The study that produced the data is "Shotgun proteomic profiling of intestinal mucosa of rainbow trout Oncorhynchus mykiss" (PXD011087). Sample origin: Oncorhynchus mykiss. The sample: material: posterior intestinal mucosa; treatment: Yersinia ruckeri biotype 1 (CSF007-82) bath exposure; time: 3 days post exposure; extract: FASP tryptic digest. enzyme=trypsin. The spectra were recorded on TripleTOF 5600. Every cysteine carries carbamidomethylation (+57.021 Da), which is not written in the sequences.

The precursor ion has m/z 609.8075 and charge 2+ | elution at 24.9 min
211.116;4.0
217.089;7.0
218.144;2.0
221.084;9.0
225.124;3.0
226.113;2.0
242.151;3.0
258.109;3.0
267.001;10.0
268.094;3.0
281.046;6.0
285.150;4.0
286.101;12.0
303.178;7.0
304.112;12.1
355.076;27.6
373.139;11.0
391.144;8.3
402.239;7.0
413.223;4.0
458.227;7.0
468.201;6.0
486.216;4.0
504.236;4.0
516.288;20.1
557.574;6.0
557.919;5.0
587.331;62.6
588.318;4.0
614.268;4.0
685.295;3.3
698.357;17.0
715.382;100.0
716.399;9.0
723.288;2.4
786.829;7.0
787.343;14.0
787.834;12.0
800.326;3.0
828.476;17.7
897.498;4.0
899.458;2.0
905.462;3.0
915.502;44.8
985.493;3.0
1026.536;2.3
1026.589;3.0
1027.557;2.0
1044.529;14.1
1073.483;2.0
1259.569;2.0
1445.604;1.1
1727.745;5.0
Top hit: SSESLQANVQR (0.99)
PTMs: none
Formula: C48H83N17O20
Cleavages seen: 8 of 10
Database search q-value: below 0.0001
Measured neutral mass: 1217.600 Da
Order not fixed by the main ion series: Q10-R11
Matched peaks:
* 303.178 = y(2)
* 402.239 = y(3)
* 516.288 = y(4)
* 587.331 = y(5)
* 715.382 = y(6)
* 828.476 = y(7)
* 915.502 = y(8)
* 1044.529 = y(9)
* 304.112 = b(3)
* 391.144 = b(4)
* 504.236 = b(5)
* 698.357 = y(6)-17
* 897.498 = y(8)-18
* 1026.536 = y(9)-18
* 286.101 = b(3)-18
* 373.139 = b(4)-18
* 486.216 = b(5)-18
* 614.268 = b(6)-18
* 800.326 = b(8)-17
* 242.151 = int(LQ)
* 458.227 = int(ESLQ)